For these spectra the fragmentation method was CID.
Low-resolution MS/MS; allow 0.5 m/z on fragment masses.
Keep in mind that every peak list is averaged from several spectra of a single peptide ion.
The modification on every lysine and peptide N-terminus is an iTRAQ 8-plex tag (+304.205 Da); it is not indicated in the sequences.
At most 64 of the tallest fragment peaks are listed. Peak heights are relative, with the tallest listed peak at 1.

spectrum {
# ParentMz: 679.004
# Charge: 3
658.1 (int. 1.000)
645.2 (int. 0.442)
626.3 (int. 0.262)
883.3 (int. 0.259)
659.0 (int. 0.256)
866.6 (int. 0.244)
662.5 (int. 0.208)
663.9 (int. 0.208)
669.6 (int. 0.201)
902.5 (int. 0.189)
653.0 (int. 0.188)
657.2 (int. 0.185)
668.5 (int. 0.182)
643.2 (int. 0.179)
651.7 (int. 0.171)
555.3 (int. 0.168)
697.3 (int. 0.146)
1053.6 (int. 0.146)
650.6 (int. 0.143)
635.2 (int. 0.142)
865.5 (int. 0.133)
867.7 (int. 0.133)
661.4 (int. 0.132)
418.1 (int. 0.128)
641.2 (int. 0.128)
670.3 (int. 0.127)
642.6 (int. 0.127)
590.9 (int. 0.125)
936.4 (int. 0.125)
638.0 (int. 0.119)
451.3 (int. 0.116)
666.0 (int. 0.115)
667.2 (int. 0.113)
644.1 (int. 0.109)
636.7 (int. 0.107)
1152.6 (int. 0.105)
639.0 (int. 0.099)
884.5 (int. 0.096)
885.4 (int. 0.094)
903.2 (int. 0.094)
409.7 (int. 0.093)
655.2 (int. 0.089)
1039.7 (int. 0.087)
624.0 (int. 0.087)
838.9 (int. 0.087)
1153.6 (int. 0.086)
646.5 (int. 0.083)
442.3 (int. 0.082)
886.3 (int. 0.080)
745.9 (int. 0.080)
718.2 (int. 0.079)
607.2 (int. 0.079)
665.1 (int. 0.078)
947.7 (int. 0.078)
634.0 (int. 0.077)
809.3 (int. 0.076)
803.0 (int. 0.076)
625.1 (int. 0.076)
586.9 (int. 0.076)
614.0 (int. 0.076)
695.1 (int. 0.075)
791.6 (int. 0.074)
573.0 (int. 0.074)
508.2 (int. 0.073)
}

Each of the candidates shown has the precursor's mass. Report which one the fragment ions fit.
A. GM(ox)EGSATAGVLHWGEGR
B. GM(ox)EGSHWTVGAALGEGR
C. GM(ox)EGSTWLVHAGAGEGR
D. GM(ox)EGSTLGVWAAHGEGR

GM(ox)EGSTLGVWAAHGEGR, listed as D. Series b and y, matched ions: 5 for A, 6 for B, 8 for C and 13 for D.

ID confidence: 99%
Fragment annotation:
626.3: y6
883.3: y8 or b6
902.5: b15^2
555.3: y5
697.3: y7
418.1: y4
1152.6: y11 or b9
809.3: b13^2